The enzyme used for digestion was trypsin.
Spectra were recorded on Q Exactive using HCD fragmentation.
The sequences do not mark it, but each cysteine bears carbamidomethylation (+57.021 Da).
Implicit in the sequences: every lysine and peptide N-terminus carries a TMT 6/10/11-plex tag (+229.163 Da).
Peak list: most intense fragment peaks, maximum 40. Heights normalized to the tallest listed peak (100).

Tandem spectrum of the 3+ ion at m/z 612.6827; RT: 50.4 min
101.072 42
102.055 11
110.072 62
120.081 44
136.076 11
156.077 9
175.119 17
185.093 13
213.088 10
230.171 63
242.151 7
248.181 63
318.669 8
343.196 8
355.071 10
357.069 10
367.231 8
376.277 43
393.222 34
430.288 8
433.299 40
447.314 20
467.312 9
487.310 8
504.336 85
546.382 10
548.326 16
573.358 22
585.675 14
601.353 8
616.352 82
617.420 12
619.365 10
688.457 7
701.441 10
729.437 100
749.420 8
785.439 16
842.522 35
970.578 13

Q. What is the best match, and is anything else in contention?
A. SLGELIQTM(ox)NGAK (99%)

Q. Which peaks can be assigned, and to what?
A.
729.437  b5
504.336  y3
616.352  b4
230.171  whole tag
376.277  y1
101.072  immonium Q
842.522  b6
447.314  y2
970.578  b7
102.055  immonium E
701.441  a5
601.353  y4-17
343.196  int IQT
487.310  b3
430.288  b2